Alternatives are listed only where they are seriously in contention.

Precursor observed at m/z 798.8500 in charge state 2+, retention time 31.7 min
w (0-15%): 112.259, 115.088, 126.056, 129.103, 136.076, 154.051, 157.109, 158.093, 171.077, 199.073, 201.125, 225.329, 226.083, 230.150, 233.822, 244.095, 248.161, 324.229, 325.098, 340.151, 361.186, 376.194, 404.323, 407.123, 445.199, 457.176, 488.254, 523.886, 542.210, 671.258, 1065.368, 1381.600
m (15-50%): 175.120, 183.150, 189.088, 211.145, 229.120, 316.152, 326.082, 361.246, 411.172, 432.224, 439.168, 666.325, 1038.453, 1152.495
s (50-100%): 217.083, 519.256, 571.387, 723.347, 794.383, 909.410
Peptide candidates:
* SEVENEDAGFSAADR	99%
Theoretical neutral mass: 1595.6700 Da | Precursor mass error: +9.7 ppm | Intensity explained: 61% | Protein match: TBC1 domain family member 14 (TBC1D14, Q9P2M4) | Protein's organism: Homo sapiens | Neutral mass: 1595.685 Da | Stretches of unproven order: S1-E2, A13-D14
Annotated peaks:
723.35  y7
217.08  b2
794.38  y8
519.26  y5
909.41  y9
175.12  y1
1152.50  y11
189.09  a2
432.22  y4
229.12  EV internal
316.15  b3
1038.45  y10
666.33  y6
226.08  EN-H2O internal
361.19  y3
244.10  EN internal
542.21  b5-NH3
201.13  EV-CO internal
199.07  b2-H2O
671.26  b6-NH3
158.09  y1-NH3
445.20  b4
157.11  y1-H2O

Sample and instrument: Organism: Homo sapiens. Method used for fragmentation: HCD.